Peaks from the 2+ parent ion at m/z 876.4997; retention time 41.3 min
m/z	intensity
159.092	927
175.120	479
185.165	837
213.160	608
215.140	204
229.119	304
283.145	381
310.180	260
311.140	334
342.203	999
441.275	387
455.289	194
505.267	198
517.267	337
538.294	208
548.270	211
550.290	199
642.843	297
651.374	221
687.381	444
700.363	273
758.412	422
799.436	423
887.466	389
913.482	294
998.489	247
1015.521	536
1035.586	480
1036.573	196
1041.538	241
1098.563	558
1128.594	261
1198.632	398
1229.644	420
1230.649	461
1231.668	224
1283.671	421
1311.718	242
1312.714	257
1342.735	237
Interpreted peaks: y_2 310.180 | y_4 538.294 | y_5 651.374 | y_9 1035.586 | y_10 1198.632 | y_11 1311.718 | b_2 213.160 | b_3 342.203 | b_4 441.275 | a_2 185.165 | IEVL internal 455.289 | EVLY internal 505.267 | y_11 iso1 1312.714
Rank 1: VIEVLYGDVIIIDYK [confident, 99%]
Mods: none | Molecular formula: C84H134N16O24 | Monoisotopic mass: 1750.9757 Da | Error: +5.2 ppm | Order not fixed by the main ion series: V1-I2, G7-I10, I12-D13, Y14-K15
Probable co-eluting peptide: RVEESVVNQGWITLQEAGINLDR (3+, m/z 876.13): y_1 175.120 | y_6 687.381 | b_6 700.363 | b_7 799.436 | y_8 887.466 | b_8 913.482 | y_9 1015.521 | b_9 1041.538 | b_10 1098.563 | y_12 1342.735

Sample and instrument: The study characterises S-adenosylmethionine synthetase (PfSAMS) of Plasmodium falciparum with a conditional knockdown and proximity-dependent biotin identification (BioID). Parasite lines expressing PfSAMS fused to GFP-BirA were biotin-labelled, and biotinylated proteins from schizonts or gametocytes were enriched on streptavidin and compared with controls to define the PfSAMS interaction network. The sample: organism: Plasmodium falciparum; strain: NF54; extract: streptavidin pull-down of biotinylated proteins; method: nanoLC-MS/MS Orbitrap Exploris 480 DDA positive mode. The digest was prepared with trypsin. These are HCD spectra.